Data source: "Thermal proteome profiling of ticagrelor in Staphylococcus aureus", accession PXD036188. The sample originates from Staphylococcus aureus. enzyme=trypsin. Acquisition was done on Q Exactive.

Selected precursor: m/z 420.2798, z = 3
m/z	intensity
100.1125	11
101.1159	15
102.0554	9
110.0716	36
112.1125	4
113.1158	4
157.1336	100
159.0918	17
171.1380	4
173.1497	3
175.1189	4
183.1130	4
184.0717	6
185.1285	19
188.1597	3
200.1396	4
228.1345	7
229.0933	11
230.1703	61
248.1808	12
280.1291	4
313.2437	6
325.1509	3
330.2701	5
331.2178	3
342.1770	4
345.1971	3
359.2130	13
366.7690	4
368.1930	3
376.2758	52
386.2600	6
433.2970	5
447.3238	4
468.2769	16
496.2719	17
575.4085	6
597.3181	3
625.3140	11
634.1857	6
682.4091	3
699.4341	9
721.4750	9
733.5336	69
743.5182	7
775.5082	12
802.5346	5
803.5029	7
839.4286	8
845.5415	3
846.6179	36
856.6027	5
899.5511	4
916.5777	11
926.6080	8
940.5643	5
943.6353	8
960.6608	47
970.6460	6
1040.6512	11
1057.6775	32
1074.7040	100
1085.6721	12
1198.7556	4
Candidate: ALNNLK(+229.16)K(+229.16)
P(correct): 95%
Elemental formula: C51[13C]8H105N13[15N]2O14
Theoretical neutral mass: 1257.8175 Da
Mass error: +0.1 ppm
Share of listed intensity explained: 60%
Cleavages seen: 5 of 6
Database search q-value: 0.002
From protein: HTH-type transcriptional regulator SarS (sarS, Q7A2Y8)
Residues: 194-200
Measured neutral mass: 1257.818 Da
Order not fixed by the main ion series: A1-L2
Peak annotations: y1 (376.2758), y2 (733.5336), y3 (846.6179), y4 (960.6608), y5 (1074.7040), b2 (185.1285), y4-NH3 (943.6353), y5-NH3 (1057.6775), a2 (157.1336), internal LN-CO (200.1396), internal LN (228.1345), internal NN (229.0933), internal LNN (342.1770), internal NNLK(+229.16) (699.4341), whole tag (230.1703)